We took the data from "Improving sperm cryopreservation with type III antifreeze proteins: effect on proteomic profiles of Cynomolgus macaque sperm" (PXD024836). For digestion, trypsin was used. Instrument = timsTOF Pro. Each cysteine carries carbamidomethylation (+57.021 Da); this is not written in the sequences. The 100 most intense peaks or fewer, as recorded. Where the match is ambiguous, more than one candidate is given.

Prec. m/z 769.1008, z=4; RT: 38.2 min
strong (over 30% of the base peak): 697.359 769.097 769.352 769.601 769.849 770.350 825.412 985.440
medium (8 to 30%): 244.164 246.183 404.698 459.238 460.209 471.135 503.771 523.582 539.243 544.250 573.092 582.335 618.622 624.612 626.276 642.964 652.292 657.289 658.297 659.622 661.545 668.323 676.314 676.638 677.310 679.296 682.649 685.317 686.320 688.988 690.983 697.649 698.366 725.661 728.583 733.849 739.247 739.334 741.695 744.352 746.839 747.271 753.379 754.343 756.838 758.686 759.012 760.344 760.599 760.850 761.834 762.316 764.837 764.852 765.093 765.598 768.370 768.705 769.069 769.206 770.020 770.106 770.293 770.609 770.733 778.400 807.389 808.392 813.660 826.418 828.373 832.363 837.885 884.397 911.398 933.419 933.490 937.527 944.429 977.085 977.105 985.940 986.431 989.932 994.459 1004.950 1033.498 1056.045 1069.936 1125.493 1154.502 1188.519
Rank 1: FQGLQHLLCTHMSTMTTTCQDAGHAVK 99%
PTMs: only the fixed ones | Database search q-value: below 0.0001
Labelled peaks: 246.183 y2, 404.698 y8-NH3^2+, 582.335 y6, 659.622 y18^3+, 668.323 b11^2+, 697.359 y7, 698.366 y7 iso1, 733.849 b12^2+, 764.852 p-NH3^4+, 808.392 y8-NH3, 825.412 y8, 826.418 y8 iso1, 884.397 b15-H2O^2+, 933.419 y25^3+, 937.527 b8, 985.440 y9, 994.459 b17^2+, 1125.493 y20^2+